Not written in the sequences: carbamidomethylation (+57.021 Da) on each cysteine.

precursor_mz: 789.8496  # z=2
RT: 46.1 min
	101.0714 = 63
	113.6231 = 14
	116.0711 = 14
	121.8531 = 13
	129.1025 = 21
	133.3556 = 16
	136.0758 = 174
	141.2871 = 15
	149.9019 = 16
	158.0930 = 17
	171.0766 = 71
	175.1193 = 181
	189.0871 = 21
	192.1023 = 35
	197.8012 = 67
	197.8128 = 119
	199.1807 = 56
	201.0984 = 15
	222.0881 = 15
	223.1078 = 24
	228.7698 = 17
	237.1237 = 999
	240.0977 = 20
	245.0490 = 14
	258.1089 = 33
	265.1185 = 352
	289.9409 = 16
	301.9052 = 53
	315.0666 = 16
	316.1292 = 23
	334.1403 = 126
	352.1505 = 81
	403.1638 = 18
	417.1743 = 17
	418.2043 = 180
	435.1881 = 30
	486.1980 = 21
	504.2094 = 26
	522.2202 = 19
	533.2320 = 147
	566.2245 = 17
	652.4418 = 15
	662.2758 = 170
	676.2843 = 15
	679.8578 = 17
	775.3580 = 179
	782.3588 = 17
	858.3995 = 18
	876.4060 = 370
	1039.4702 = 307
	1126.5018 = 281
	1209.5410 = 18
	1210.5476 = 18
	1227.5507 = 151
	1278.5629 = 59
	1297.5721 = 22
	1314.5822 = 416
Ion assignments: 101.0714: Imm-Q, 136.0758: Imm-Y, 158.0930: y1-NH3, 171.0766: internal-ST-H2O, 175.1193: y1, 189.0871: internal-ST, 237.1237: a2, 265.1185: b2, 334.1403: b3-H2O, 352.1505: b3, 418.2043: y3, 435.1881: b4-H2O, 522.2202: b5-H2O, 533.2320: y4, 662.2758: y5, 775.3580: y6, 858.3995: y7-H2O, 876.4060: y7, 1039.4702: y8, 1126.5018: y9, 1209.5410: y10-H2O, 1210.5476: y10-H2O 13C, 1227.5507: y10, 1314.5822: y11
Sequence: TYSTSYTLEDQDR
Match confidence: 0.65
Close rivals: TYSTSYTLEDQN[Deamidated]R (prob. 0.20); TYSTSYTLEDQ[Deamidated]NR (prob. 0.05)

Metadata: This one is from Homo sapiens. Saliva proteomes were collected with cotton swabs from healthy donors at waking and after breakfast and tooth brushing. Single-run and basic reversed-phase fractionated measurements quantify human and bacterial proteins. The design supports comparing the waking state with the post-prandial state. The sample: material: saliva; clinical group: healthy; fraction: 3. Digestion enzyme: trypsin. Which fragmentation method? HCD.